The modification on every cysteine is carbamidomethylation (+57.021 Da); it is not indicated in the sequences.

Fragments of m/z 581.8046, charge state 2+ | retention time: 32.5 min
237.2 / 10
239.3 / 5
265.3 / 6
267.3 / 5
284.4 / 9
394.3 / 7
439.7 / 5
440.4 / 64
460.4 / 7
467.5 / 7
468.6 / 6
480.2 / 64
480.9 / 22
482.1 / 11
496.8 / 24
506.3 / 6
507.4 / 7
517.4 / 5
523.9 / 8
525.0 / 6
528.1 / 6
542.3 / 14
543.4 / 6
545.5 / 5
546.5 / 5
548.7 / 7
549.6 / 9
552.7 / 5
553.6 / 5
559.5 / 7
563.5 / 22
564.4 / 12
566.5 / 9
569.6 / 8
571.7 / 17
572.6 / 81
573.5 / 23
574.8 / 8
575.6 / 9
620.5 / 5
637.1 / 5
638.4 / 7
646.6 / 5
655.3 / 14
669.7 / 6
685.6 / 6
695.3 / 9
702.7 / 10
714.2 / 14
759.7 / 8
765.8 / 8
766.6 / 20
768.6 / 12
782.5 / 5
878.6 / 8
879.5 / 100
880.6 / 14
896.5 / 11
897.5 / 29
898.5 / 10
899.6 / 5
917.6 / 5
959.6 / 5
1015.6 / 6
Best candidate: LGLPGDEVDNK[Label:13C(6)], 99%
Modified residues: a heavy SILAC label on K11
Chemical formula: C43[13C]6H81N13O19
Calculated mass: 1161.5973 Da
Precursor error: -2.3 ppm
Protein's organism: Homo sapiens
Neutral mass: 1161.595 Da
Stretches of unproven order: L1-G2, G5-D6, E7-D9, N10-K11
Fragment assignments:
mz,ion
267.3,y2
782.5,y7
879.5,y8
440.4,y8^2+
496.8,y9^2+
284.4,b3
553.6,b6
896.5,b9
878.6,b9-H2O
572.6,precursor-H2O^2+
880.6,y8 isotope

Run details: The material is from Homo sapiens. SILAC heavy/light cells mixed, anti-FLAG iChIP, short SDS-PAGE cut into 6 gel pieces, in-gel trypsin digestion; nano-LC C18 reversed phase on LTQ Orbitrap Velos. Peptides were generated by digestion with trypsin. Tandem mass spectra were obtained on LTQ Orbitrap Velos by means of CID fragmentation. The fragment scans are low resolution (about ±0.5 m/z).